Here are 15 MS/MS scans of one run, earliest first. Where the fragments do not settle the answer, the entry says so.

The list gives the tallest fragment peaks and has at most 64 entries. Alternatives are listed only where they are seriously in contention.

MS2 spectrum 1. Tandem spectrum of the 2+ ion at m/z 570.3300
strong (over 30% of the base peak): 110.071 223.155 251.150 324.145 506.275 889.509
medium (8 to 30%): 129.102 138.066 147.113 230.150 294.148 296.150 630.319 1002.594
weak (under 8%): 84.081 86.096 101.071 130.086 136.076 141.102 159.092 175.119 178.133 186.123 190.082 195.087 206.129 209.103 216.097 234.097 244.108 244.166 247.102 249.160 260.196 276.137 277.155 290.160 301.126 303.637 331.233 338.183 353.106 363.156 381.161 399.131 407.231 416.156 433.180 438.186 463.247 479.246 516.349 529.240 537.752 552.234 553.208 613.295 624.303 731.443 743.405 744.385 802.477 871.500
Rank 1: HLSASQK(+57.02)ALK
Assignment confidence: 0.90
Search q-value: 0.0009; Order taken from the database: S5-Q6
Peak labels:
H immonium 110.071
b(2) 251.150
a(2) 223.155
y(8) 889.509
y(1) 147.113
y(1)-H2O 129.102
y(9) 1002.594
K-NH3 immonium 84.081
L/I immonium 86.096
y(2) 260.196
y(1)-NH3 130.086
y(7) 802.477
y(6) 731.443
y(4) 516.349
y(3) 331.233
b(3) 338.183
y(8)-H2O 871.500
b(6) 624.303
SQ internal 216.097
Q immonium 101.071

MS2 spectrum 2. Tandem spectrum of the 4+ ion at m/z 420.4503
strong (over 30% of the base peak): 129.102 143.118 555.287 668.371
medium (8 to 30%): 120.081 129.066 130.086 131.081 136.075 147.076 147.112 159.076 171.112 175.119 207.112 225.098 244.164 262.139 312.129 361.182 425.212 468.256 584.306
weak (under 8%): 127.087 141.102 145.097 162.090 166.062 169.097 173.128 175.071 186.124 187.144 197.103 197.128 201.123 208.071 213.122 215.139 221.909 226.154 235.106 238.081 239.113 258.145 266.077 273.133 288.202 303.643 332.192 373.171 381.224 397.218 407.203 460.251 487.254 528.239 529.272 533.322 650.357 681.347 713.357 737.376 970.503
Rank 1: SSFSHYSGLK(+57.02)HEDK
Assignment confidence: 0.40
Peak labels:
y(1)-H2O 129.102
F immonium 120.081
y(1) 147.112
y(1)-NH3 130.086
Y immonium 136.075
a(2) 147.076
y(2) 262.139
b(2) 175.071
y(4) 528.239
y(3)-H2O 373.171
y(5) 713.357
y(8) 970.503

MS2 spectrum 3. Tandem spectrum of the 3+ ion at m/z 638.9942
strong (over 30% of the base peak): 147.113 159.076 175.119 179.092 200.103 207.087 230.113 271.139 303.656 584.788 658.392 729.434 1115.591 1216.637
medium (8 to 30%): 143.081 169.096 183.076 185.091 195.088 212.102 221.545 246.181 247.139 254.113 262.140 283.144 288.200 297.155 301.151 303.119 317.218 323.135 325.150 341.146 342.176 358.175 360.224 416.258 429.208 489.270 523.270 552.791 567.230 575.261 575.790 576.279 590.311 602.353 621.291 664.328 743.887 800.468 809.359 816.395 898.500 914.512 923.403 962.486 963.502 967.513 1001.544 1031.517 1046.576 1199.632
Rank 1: SAAQAAAQTNSNAAGK(+57.02)QLR
Assignment confidence: 0.75
Peak labels:
AAG internal 200.103
b(2) 159.076
y(1) 175.119
y(6) 729.434
y(5) 658.392
b(3) 230.113
y(11) 1216.637
y(10) 1115.591
AAQ internal 271.139
y(7) 800.468
b(3)-H2O 212.102
y(8) 914.512
y(9) 1001.544
y(2) 288.200
AAQA internal 342.176
y(3) 416.258
b(4)-NH3 341.146
y(12)-NH3^2+ 664.328
y(14)^2+ 743.887
b(4) 358.175
AQT internal 301.151
b(5) 429.208

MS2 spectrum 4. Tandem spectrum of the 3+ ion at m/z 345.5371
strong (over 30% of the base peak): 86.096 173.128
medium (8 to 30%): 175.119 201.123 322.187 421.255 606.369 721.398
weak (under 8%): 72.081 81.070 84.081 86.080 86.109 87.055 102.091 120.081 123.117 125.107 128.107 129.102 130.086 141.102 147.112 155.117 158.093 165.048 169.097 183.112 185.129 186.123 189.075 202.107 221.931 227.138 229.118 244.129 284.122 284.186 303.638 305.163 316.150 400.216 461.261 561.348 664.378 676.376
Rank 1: LSLDK(+57.02)VFR
Assignment confidence: 0.75
Peak labels:
L/I immonium 86.096
a(2) 173.128
y(5) 721.398
y(3) 421.255
y(1) 175.119
y(2) 322.187
b(2) 201.123
y(4) 606.369
V immonium 72.081
F immonium 120.081
b(2)-H2O 183.112
LD internal 229.118
y(2)-NH3 305.163
SLD internal 316.150
DK(+57.02)V internal 400.216
y(1)-NH3 158.093
y(7)^2+ 461.261

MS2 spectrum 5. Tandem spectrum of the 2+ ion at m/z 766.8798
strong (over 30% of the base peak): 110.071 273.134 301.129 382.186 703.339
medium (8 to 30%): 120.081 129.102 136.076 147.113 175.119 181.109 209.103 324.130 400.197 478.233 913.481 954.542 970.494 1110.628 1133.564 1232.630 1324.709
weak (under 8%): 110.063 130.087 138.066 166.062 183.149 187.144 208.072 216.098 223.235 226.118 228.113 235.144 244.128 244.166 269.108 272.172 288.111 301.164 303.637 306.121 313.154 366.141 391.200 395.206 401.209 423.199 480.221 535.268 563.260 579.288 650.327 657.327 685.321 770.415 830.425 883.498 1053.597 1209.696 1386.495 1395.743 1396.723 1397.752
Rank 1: HYVYGPLPQSFD(-18.01)K
Assignment confidence: 0.90
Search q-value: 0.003; Order taken from the database: H1-Y2, P6-L7, P8-Q9
Peak labels:
H immonium 110.071
y(6) 703.339
b(2) 301.129
a(2) 273.134
b(3)-H2O 382.186
Y immonium 136.076
y(10) 1133.564
y(9) 970.494
b(3) 400.197
y(11) 1232.630
y(4) 478.233
y(1)-H2O 129.102
F immonium 120.081
y(8) 913.481
y(1) 147.113
y(2)-H2O 226.118
y(3) 391.200
y(1)-NH3 130.087
QS internal 216.098
b(7) 830.425
y(2) 244.128
y(6)-H2O 685.321
a(4) 535.268
b(4) 563.260

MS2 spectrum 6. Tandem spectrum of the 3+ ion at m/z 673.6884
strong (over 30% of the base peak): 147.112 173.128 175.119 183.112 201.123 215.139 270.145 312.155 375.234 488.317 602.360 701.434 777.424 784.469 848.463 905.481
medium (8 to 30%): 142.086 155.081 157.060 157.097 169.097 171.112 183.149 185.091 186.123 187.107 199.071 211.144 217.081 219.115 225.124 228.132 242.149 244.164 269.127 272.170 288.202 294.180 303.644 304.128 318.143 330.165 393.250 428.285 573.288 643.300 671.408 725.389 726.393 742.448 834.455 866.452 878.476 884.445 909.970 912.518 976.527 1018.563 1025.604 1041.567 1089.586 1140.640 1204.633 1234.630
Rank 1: ISSPTGSK(+57.02)DLQM(+15.99)VNISLR
Assignment confidence: 0.70
Peak labels:
y(5) 602.360
a(2) 173.128
b(2)-H2O 183.112
y(3) 375.234
y(6) 701.434
y(1) 175.119
b(2) 201.123
y(7) 848.463
y(7)-CH4SO 784.469
b(3)-H2O 270.145
y(4) 488.317
y(15)^2+ 866.452
y(15)-CH4SO^2+ 834.455
SP-CO internal 157.097
y(8) 976.527
y(9)-CH4SO 1025.604
y(8)-CH4SO 912.518
y(10) 1204.633
y(2) 288.202
SP internal 185.091
y(10)-CH4SO 1140.640
LQ internal 242.149
PTGSK(+57.02)D internal 643.300
NI internal 228.132
y(16)^2+ 909.970

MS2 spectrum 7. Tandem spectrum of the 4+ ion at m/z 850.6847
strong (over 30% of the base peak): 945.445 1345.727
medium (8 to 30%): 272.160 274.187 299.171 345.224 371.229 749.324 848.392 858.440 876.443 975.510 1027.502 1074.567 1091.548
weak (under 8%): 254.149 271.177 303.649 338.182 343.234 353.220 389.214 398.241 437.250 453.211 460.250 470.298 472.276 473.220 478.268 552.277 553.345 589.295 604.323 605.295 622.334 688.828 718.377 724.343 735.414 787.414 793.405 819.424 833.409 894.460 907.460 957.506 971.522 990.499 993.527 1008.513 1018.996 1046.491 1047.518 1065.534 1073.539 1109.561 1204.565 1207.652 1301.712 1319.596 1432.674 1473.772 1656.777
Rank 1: TC(+57.02)PVESLSAINQVEALNNLN(+0.98)KLNSALC(+57.02)NRR
Assignment confidence: 0.20
Runners-up: TC(+57.02)PVESLSAINQVEALNN(+0.98)LNKLNSALC(+57.02)NRR (prob. 0.15); TC(+57.02)PVESLSAINQVEALNNLNKLNSALC(+57.02)NRR with an M+1 precursor (prob. 0.10); VLC(+57.02)HRASVFYRVGWPLPAIEVDFPEGIDR with an M+1 precursor (prob. 0.05)
Peak labels (best match):
b(9) 945.445
y(7) 876.443
y(7)-H2O 858.440
y(8) 990.499
y(13)^2+ 787.414
y(5) 718.377
y(4) 605.295

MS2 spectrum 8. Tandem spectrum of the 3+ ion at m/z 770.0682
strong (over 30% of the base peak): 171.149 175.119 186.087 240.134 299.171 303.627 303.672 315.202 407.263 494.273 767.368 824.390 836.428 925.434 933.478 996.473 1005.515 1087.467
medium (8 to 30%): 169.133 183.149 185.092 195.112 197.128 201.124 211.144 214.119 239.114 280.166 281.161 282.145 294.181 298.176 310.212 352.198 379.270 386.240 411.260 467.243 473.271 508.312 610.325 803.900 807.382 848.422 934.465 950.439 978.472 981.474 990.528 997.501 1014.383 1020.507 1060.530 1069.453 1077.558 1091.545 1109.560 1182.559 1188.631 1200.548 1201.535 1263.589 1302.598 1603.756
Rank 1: NALPPVLTTVN(-17.03)GQSPPEHSAPAK
Assignment confidence: 0.40
Runners-up: NALPPVLTTVNGQ(-17.03)SPPEHSAPAK (prob. 0.30)
Peak labels (best match):
b(3) 299.171
y(20)^2+ 1005.515
b(2) 186.087
y(3) 315.202
y(9) 933.478
APA internal 240.134
y(8) 836.428
LPPV internal 407.263
b(3)-NH3 282.145
PPV internal 294.181
b(3)-H2O 281.161
y(6) 610.325
b(20)^2+ 997.501
y(16) 1603.756
y(5) 473.271
y(3)-NH3 298.176
y(9)^2+ 467.243
y(2)-NH3 201.124
y(10) 1020.507
y(13) 1302.598
y(4) 386.240
PPVLT internal 508.312
PVL internal 310.212
PVLT internal 411.260

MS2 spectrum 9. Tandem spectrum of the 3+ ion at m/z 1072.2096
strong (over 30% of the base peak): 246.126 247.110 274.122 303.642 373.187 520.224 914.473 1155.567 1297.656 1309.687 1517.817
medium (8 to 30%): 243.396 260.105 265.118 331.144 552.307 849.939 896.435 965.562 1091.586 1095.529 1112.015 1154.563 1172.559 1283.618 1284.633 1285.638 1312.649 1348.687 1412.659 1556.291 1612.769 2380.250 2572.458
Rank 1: C(+57.02)IVM(+15.99)VPQWGTHQTVHLPGQLPQHEYLK with an M+2 precursor
Assignment confidence: 0.90
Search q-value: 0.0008; Order taken from the database: C1-I2, P6-L16, P17-L20, P21-H23, E24-K27
Peak labels:
a(2) 246.126
y(11) 1309.687
y(22)^2+ 1297.656
VM(+15.99) internal 247.110
b(4) 520.224
b(3) 373.187
b(2) 274.122
y(7) 914.473
y(4) 552.307

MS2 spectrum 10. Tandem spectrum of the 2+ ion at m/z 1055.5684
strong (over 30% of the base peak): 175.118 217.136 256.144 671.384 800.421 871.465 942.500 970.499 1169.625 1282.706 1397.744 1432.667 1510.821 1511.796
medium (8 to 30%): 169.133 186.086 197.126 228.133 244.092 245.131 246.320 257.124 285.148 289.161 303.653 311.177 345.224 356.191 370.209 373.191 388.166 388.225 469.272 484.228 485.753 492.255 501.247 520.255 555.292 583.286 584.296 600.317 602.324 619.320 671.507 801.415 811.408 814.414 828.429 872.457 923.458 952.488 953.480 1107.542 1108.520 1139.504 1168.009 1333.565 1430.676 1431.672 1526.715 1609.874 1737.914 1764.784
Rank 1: MIAGQVLDINLAAEPK(+58.01)VNR
Assignment confidence: 0.75
Peak labels:
y(5) 671.384
y(13) 1510.821
y(10) 1169.625
y(8) 942.500
y(12) 1397.744
y(11) 1282.706
a(2) 217.136
y(1) 175.118
y(7) 871.465
y(6) 800.421
y(14) 1609.874
AGQ internal 257.124
b(2) 245.131
AGQV internal 356.191
b(6) 600.317
y(3) 388.225
y(2) 289.161
b(6)-NH3 583.286
b(5) 501.247
b(8) 828.429
b(5)-NH3 484.228
GQ internal 186.086
b(4) 373.191
IAGQ internal 370.209
b(8)-NH3 811.408
QV internal 228.133

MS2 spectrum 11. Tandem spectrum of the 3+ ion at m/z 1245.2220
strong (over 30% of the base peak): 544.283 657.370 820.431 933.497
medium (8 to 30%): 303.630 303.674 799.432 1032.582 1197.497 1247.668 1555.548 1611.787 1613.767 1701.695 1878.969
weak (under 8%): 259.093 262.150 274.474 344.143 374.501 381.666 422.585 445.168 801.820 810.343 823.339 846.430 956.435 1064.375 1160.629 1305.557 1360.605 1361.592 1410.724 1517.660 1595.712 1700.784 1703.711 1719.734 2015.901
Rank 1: QGMSHGELSSEAYNQVWEEC(+57.02)YSQVLYLPGQSR with an M+1 precursor
Assignment confidence: 0.20
Runners-up: QGMSHGELSSEAYN(+0.98)QVWEEC(+57.02)YSQVLYLPGQSR (prob. 0.15); Q(+0.98)GMSHGELSSEAYNQVWEEC(+57.02)YSQVLYLPGQSR (prob. 0.10); QGMSHGELSSEAYNQ(+0.98)VWEEC(+57.02)YSQVLYLPGQSR (prob. 0.05)
Peak labels (best match):
y(5) 544.283
y(7) 820.431
y(6) 657.370
y(8) 933.497
y(9) 1032.582
y(11) 1247.668
b(16)-NH3 1701.695
b(12)-NH3 1197.497
b(8)-NH3 823.339
b(15)-NH3^2+ 801.820
y(12) 1410.724
WEE internal 445.168
EE internal 259.093
b(15)^2+ 810.343
y(10) 1160.629
y(2) 262.150

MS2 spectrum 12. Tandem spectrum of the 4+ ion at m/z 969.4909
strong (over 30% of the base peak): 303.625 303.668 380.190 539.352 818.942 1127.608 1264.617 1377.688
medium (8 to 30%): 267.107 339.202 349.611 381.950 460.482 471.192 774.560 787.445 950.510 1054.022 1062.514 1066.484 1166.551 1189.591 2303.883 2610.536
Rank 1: EHILEDEKPESISDTTDLALPPEM(+15.99)PILIDFHALK with an M+2 precursor
Assignment confidence: 0.60
Peak labels:
y(14)^2+ 818.942
b(3) 380.190
b(2) 267.107
b(19)^2+ 1062.514

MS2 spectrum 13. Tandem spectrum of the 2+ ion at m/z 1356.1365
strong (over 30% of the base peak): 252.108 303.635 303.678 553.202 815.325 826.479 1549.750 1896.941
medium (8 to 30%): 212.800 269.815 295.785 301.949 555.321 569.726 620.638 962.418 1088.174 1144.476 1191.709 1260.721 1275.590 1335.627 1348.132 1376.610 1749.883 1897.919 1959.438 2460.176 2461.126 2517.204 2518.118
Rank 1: H(+57.02)GGEDYVFSLLTGYC(+57.02)EPPTGVSLR
Assignment confidence: 0.30
Runners-up: (+57.02)-HGGEDYVFSLLTGYC(+57.02)EPPTGVSLR (prob. 0.10)
Peak labels (best match):
y(8) 826.479
b(2) 252.108
y(14) 1549.750
b(5) 553.202
y(17) 1896.941
b(7) 815.325
y(12) 1335.627
b(11) 1275.590
y(16) 1749.883
b(8) 962.418
y(23) 2517.204
y(22) 2460.176

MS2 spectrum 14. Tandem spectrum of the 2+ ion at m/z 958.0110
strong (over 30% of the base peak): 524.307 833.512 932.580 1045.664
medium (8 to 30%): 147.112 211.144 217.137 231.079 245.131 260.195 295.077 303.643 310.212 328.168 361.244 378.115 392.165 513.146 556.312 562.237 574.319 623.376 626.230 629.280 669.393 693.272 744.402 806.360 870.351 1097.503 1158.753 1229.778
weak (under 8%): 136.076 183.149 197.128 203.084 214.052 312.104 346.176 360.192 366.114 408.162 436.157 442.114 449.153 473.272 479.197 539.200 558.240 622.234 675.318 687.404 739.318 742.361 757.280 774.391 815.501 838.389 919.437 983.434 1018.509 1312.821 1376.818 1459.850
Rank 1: MLM(+31.99)MM(+15.99)ALLVPLVYTIK
Assignment confidence: 0.75
Runners-up: MLMM(+31.99)M(+15.99)ALLVPLVYTIK (prob. 0.10)
Peak labels (best match):
y(7) 833.512
y(4) 524.307
y(8) 932.580
y(9) 1045.664
LVP internal 310.212
y(10) 1158.753
y(11) 1229.778
y(3) 361.244
M(+31.99)M internal 295.077
PL internal 211.144
a(2) 217.137
y(2) 260.195
y(1) 147.112
y(5) 623.376
PLVYT internal 574.319
M(+31.99)MM(+15.99)A internal 513.146
b(7) 870.351
b(2) 245.131
b(6)-CH4SO 693.272
b(7)-CH4SO 806.360
M(+31.99)MM(+15.99) internal 442.114
Y immonium 136.076
PLVY internal 473.272
PL-CO internal 183.149
b(4) 539.200
y(12)-CH4SO 1312.821
b(6) 757.280
y(12) 1376.818
VP internal 197.128
b(9)-CH4SO 1018.509
PLVYTI internal 687.404
b(8) 983.434
b(3) 408.162
y(7)-H2O 815.501
b(8)-CH4SO 919.437
b(5)-CH4SO 622.234

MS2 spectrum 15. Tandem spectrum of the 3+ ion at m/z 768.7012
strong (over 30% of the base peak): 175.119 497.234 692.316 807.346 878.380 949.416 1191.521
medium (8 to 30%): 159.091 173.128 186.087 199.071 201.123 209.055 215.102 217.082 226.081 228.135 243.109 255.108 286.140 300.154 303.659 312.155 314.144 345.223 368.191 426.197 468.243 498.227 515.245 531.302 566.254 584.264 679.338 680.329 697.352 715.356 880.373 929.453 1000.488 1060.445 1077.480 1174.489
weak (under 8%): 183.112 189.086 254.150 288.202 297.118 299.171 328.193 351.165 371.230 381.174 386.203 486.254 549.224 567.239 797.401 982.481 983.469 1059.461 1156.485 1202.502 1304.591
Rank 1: unknown

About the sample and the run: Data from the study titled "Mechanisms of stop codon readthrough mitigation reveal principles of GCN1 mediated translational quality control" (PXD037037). The study covers Caenorhabditis elegans and Homo sapiens. Digestion: trypsin. MS instrument: Q Exactive HF | fragmentation: HCD.